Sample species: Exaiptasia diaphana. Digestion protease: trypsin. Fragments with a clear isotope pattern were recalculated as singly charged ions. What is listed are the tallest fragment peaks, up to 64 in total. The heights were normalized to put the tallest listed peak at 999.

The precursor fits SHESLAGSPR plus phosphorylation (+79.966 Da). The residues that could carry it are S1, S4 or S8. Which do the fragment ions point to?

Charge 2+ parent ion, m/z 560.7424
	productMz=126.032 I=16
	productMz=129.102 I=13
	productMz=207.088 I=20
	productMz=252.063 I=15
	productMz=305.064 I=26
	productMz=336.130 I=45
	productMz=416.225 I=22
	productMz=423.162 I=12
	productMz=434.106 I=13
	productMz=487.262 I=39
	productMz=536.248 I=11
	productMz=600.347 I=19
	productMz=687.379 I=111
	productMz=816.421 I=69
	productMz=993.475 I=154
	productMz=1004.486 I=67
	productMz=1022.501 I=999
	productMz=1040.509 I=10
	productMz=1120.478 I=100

Site assignment: S1 (S(+79.97)HESLAGSPR). The ion evidence from b2 at 305.064, y7 at 687.379 and y8 at 816.421 matches a modified S1 and not a modification on S4. The assignment to S1 agrees with y5 at 487.262, y7 at 687.379 and y8 at 816.421, while the assignment to S8 does not.

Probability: 99%
Assignments: 207.09 [b2-98], 305.06 [b2], 336.13 [b3-98], 416.23 [y4], 423.16 [b4-98], 434.11 [b3], 487.26 [y5], 536.25 [b5-98], 600.35 [y6], 687.38 [y7], 816.42 [y8], 1120.48 [precursor]